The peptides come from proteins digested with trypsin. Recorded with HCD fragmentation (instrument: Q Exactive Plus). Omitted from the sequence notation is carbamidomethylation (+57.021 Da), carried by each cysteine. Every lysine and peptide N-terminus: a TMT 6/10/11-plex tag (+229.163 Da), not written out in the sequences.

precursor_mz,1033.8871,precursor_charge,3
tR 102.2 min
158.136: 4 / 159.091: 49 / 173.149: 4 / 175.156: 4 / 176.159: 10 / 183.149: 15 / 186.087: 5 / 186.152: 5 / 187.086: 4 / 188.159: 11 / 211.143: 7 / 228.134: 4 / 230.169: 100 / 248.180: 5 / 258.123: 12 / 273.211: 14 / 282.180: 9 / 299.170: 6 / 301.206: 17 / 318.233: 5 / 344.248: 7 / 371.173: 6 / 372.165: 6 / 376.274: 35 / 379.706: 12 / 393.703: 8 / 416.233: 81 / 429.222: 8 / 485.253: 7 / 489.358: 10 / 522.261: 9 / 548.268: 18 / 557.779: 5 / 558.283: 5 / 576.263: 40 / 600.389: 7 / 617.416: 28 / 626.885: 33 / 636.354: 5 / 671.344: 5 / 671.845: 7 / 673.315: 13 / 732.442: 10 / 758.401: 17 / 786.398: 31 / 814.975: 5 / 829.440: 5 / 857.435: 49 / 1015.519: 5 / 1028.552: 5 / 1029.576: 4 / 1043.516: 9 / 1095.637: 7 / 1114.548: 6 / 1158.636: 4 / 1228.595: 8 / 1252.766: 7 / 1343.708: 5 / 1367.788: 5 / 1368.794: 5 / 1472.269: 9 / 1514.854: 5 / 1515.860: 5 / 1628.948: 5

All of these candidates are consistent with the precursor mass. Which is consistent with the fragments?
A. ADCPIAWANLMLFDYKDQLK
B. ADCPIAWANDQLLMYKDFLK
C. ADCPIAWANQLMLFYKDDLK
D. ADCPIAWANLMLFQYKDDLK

Candidate A. Tally of matched b and y ions: 17 for A, 11 for B, 11 for C and 13 for D.

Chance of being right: 99%
Labelled peaks: y1 = 376.274, y2 = 489.358, y3 = 617.416, y4 = 732.442, y6 = 1252.766, y6(2+) = 626.885, y7 = 1367.788, y8 = 1514.854, b1 = 301.206, b2 = 416.233, b3 = 576.263, b4 = 673.315, b5 = 786.398, b6 = 857.435, b7 = 1043.516, b8 = 1114.548, b9 = 1228.595, y3-NH3 = 600.389, a1 = 273.211, a3 = 548.268, a5 = 758.401, a6 = 829.440, a7 = 1015.519, PI-CO internal = 183.149, AN internal = 186.087, PI internal = 211.143, NL internal = 228.134, AW internal = 258.123, PIA internal = 282.180, ANL internal = 299.170, CPI internal = 371.173, WAN internal = 372.165, WANL internal = 485.253, DYK internal = 636.354, W immonium = 159.091, intact tag = 230.169, y7 iso1 = 1368.794, y8 iso1 = 1515.860